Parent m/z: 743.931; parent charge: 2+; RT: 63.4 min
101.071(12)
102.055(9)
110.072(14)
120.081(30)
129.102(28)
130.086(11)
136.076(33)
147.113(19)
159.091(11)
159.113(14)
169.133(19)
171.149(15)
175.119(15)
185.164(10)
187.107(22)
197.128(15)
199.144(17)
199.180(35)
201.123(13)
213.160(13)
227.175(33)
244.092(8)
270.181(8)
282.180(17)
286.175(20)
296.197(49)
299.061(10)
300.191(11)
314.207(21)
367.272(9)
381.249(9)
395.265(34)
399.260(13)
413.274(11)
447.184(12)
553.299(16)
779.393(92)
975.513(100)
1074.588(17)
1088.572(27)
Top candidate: LLSVVPVPEGYSVK 99%
Mods: none | Formula: C70H115N15O20 | Backbone bonds with an ion: 7 of 13 | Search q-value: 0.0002 | Protein match: Adipose-secreted signaling protein (ADISSP, Q9GZN8) | Location: 92-105 | Measured neutral mass: 1485.847 Da | Residues the ladder does not order: P6-V7, P8-E9, G10-V13
Assignments:
y1: 147.113
y5: 553.299
y7: 779.393
y9: 975.513
y10: 1074.588
b2: 227.175
b3: 314.207
b4: 413.274
y1-H2O: 129.102
y1-NH3: 130.086
b3-H2O: 296.197
b4-H2O: 395.265
a2: 199.180
SV-CO internal: 159.113
VP-CO internal: 169.133
VV-CO internal: 171.149
SV internal: 187.107
VP internal: 197.128
VV internal: 199.144
LS internal: 201.123
LSV-H2O internal: 282.180
SVV internal: 286.175
LSV internal: 300.191
LSVV internal: 399.260
PEGY internal: 447.184
immonium E: 102.055
immonium Y: 136.076

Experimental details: The sample material stems from Homo sapiens. Experimental condition: extract: RIME chromatin immunoprecipitation. Digestion enzyme: trypsin. The fragmentation method was HCD, and the measurements were made on Q Exactive.